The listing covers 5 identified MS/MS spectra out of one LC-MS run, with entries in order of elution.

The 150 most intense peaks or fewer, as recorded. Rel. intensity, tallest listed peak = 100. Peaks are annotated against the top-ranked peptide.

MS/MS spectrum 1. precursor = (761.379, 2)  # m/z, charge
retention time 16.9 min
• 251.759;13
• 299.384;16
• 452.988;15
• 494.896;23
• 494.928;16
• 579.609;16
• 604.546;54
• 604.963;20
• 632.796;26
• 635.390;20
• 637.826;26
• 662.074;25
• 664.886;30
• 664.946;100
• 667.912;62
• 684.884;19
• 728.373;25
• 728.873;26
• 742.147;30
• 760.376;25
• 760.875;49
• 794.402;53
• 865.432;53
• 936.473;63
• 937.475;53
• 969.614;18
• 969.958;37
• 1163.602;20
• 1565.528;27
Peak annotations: 637.826 y(13)-NH3++, 794.402 y(8), 865.432 y(9), 936.473 y(10), 937.475 y(10) 13C, 1163.602 y(12)
ID: TEQQVAASSTLGSSR, very likely
Bond coverage: 4 of 14

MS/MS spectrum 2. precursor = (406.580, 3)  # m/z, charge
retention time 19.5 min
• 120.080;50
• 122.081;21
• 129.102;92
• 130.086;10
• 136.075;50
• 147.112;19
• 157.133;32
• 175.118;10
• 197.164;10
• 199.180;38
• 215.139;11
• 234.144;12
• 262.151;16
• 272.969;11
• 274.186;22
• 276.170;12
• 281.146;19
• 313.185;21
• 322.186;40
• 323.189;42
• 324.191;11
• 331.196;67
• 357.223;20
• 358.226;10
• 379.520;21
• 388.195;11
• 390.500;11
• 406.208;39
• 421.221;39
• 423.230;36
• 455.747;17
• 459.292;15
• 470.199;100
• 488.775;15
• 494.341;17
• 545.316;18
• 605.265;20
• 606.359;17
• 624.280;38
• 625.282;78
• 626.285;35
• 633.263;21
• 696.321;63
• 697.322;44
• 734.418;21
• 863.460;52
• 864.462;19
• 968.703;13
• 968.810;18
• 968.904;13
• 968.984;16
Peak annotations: 120.080 imm(F), 129.102 y(1)-H2O, 130.086 y(1)-NH3, 147.112 y(1), 234.144 y(2), 313.185 y(3)-H2O, 331.196 y(3), 423.230 y(7)-H2O++, 459.292 y(4), 488.775 y(8)++, 545.316 y(9)++, 606.359 y(5), 734.418 y(6), 863.460 y(7), 864.462 y(7) 13C
ID: KLLEQFKPSK, near certain
Bond coverage: 9 of 9

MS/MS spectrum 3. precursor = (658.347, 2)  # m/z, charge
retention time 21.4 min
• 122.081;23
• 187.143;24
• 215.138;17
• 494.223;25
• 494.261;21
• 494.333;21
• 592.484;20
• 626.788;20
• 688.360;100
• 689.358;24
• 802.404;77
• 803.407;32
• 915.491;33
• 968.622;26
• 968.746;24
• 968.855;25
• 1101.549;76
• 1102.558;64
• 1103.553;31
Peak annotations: 187.143 a(2), 215.138 b(2), 688.360 y(6), 689.358 y(6) 13C, 802.404 y(7), 803.407 y(7) 13C, 915.491 y(8), 1101.549 y(10), 1102.558 y(10) 13C, 1103.553 y(10) 13C2
ID: ITGEINPESVTR, very likely
Bond coverage: 4 of 11

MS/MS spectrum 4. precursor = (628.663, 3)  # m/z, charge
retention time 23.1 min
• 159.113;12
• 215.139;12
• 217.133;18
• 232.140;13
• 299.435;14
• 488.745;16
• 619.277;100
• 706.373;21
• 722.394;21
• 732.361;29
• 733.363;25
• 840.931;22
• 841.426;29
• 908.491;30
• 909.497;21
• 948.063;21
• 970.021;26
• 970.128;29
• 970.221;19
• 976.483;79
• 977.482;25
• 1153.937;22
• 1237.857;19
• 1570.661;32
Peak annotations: 159.113 a(2), 232.140 y(2), 488.745 y(9)++, 619.277 y(6), 706.373 y(13)++, 732.361 y(7), 733.363 y(7) 13C, 840.931 y(16)-NH3++, 841.426 y(16)-NH3++ 13C, 908.491 b(9), 909.497 b(9) 13C, 976.483 y(9), 977.482 y(9) 13C
ID: SVQTGKHGIPFIGTNDGR, very likely
Bond coverage: 5 of 17

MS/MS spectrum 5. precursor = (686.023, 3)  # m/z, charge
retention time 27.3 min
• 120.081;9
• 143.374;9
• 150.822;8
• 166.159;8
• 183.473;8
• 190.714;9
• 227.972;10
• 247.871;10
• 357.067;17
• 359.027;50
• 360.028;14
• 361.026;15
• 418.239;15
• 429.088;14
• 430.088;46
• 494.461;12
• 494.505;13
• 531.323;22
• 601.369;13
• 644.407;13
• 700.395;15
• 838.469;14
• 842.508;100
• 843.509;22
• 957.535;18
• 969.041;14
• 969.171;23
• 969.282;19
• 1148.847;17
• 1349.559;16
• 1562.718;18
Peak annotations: 120.081 imm(F), 418.239 y(4), 531.323 y(5), 644.407 y(6), 700.395 y(13)++, 842.508 y(8), 843.509 y(8) 13C, 957.535 y(9)
ID: FSM[Oxidation]FQSNKIDPTLLTAAR, very likely
Bond coverage: 6 of 17

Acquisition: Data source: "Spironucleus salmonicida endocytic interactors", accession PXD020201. The biological material was derived from Spironucleus salmonicida. The study looks at the endocytic system of Giardia lamblia and related metamonads, including clathrin heavy chain (CHC) and light chain across lineages. For Spironucleus salmonicida, HA-tagged CHC interactors were identified by native (non-cross-linked) co-immunoprecipitation, with co-IPs from non-transgenic wild-type parasites as controls. Recorded for this sample: extract: native anti-HA co-immunoprecipitation eluate. The enzyme used for digestion was trypsin. Acquisition instrument: Orbitrap Fusion Lumos.